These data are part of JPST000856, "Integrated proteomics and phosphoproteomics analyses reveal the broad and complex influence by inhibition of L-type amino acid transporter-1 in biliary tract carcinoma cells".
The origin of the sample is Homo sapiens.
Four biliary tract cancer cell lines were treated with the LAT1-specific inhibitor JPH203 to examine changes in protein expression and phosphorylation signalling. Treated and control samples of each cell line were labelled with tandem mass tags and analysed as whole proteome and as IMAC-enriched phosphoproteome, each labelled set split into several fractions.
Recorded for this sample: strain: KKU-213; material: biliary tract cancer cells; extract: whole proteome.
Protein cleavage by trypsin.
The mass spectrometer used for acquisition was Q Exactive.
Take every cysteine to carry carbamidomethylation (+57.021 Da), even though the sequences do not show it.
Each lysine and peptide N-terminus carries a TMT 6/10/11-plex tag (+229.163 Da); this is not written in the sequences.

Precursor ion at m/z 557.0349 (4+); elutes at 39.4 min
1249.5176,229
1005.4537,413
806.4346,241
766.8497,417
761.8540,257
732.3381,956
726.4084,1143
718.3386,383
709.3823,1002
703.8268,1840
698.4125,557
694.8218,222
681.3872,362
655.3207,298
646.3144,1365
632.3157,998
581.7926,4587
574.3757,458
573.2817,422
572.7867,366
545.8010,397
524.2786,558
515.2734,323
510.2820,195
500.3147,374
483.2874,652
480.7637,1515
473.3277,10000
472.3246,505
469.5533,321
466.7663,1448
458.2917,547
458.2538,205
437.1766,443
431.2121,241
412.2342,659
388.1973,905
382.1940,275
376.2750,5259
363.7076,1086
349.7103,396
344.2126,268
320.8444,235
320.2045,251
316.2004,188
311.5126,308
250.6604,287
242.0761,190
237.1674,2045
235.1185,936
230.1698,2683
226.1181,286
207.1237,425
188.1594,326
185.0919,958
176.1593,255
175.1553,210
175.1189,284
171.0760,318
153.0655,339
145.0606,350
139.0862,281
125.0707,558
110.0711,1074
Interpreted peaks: y1 +K 376.2750, y2 +P 473.3277, y2++ 237.1674, y3 +T 574.3757, b1 +N 344.2126, b2 +R 500.3147, b2++ 250.6604, b4 +PE 726.4084, b4++ 363.7076, b5++ +P 412.2342, b6++ +H 480.7637, b6+++ 320.8444, b7++ +S 524.2786, b8++ +D 581.7926, b8+++ 388.1973, b9++ +E 646.3144, b9+++ 431.2121, b10++ +N(deam) 703.8268, b10+++ 469.5533, b11++ +G 732.3381, b2-NH3 483.2874, b4-NH3 709.3823, b5-NH3 806.4346, b7-H2O++ 515.2734, b8-H2O++ 572.7867, b8-NH3++ 573.2817, b10-H2O++ 694.8218, b12-H2O++ 766.8497, a4 698.4125, internal GS 145.0606, internal PH-CO 207.1237, internal PH 235.1185, internal PHSD 437.1766, immonium H 110.0711, intact tag 230.1698
Ranked matches:
1. NRPEPHSDEN(deam)GSTTPK [99%]
Molecular formula: C87[13C]8H151N25[15N]2O34
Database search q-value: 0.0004